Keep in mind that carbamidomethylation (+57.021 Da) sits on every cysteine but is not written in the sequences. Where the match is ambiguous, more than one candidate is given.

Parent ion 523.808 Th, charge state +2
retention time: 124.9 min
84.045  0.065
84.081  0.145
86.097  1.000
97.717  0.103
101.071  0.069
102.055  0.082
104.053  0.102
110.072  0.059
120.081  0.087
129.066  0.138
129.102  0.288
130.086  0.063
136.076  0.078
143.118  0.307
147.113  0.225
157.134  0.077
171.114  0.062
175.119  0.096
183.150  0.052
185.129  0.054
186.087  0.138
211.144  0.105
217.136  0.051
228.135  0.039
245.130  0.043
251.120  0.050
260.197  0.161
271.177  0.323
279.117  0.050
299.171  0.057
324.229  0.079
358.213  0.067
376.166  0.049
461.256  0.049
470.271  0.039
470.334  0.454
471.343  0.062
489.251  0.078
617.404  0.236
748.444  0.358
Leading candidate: AGGIMFPIIK (confident, 99%)
Modifications: none
Matched intensity: 86%
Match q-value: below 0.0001
Interpreted peaks:
84.081	Imm-K-NH3
86.097	Imm-L/I
101.071	a2
104.053	Imm-M
120.081	Imm-F
129.066	b2
129.102	y1-H2O
130.086	y1-NH3
143.118	internal GI-CO
147.113	y1
171.114	internal GI
183.150	internal PI-CO
186.087	b3
211.144	internal PI
217.136	internal IM-CO
228.135	internal GGI
245.130	internal IM
251.120	internal MF-CO
260.197	y2
271.177	a4
279.117	internal MF
299.171	b4
324.229	internal PII
358.213	internal FPI
470.334	y4
489.251	internal IMFP
617.404	y5
748.444	y6

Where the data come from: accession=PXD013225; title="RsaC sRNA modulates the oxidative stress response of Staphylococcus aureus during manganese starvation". Sample source (organism): Staphylococcus aureus. Sample details: material: cytoplasmic proteins; method: label-free nanoLC-MS/MS. The peptides come from proteins digested with trypsin.